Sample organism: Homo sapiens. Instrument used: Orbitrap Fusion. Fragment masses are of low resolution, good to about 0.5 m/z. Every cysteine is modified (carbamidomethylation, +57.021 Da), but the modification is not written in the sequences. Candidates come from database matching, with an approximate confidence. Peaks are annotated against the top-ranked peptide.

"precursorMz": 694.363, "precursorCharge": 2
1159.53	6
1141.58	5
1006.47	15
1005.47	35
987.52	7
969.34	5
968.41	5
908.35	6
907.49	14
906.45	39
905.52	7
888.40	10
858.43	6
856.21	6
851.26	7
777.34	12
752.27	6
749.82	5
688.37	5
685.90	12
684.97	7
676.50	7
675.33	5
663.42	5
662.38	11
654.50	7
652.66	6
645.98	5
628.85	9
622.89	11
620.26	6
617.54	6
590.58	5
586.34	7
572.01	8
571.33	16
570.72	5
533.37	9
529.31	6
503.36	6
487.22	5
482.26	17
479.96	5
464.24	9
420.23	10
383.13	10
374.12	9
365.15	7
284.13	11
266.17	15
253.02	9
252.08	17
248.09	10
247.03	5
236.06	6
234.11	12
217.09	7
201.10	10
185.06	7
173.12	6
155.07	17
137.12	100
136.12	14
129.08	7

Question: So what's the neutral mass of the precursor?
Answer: That works out to 1386.711 Da: (m/z − 1.00728) × 2.

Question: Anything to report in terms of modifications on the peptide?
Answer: Yes, the peptide bears a heavy SILAC label on K3, a heavy SILAC label on K9 and a heavy SILAC label on K11.

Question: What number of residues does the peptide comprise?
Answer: Peptide length = 11 residues.

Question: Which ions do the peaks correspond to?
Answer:
155.07 → y1
284.13 → y2
420.23 → y3
533.37 → y4
662.38 → y5
777.34 → y6
906.45 → y7
1005.47 → y8
503.36 → y8(2+)
1141.58 → y9
571.33 → y9(2+)
628.85 → y10(2+)
247.03 → b2
383.13 → b3
482.26 → b4
968.41 → b8
137.12 → y1-H2O
266.17 → y2-H2O
888.40 → y7-H2O
987.52 → y8-H2O
365.15 → b3-H2O
464.24 → b4-H2O
663.42 → y5 13C
907.49 → y7 13C
1006.47 → y8 13C

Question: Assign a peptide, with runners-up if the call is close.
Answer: MDK[+8.0142]VEDELK[+8.0142]EK[+8.0142]
Chance of being right: 99%
Runners-up: -

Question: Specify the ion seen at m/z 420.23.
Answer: m/z 420.23: y3, the last 3 residues (KEK), charge 1+.

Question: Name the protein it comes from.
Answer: Structural maintenance of chromosomes protein 1A (SMC1A, Q14683), residues 256 to 266.